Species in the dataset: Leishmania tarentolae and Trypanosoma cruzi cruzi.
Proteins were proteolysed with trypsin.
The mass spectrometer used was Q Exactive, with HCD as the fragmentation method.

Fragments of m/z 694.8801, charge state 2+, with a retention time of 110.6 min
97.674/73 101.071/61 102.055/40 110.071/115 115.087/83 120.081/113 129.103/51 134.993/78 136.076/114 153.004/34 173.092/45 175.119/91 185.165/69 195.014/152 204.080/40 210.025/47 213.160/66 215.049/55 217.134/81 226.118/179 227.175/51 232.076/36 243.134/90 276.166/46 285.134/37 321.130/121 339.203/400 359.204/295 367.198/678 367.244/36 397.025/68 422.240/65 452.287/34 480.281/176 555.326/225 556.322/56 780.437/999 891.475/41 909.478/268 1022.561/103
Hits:
  [Gln->pyro-Glu]-QAALLEPQPVPSR (99%)
Modified residues: cyclisation to pyroglutamate on the N-terminus | Chemical formula: C62H101N17O19 | Precursor error: -0.2 ppm | Explained intensity: 70% | Protein: Uncharacterized protein (LtaPh_2214500, A0A640KHV4) | Protein positions: 302-314
Peak labels: 175.12 [y1 +R] | 359.20 [y3 +PS] | 555.33 [y5 +PV] | 780.44 [y7 +PQ] | 909.48 [y8 +E] | 1022.56 [y9 +L] | 367.20 [b4] | 480.28 [b5 +L] | 891.48 [y8-H2O] | 226.12 [a3] | 339.20 [a4] | 452.29 [a5] | 227.18 [internal-LL] | 243.13 [internal-LE] | 422.24 [internal-PQPV] | 101.07 [imm Q] | 102.06 [imm E]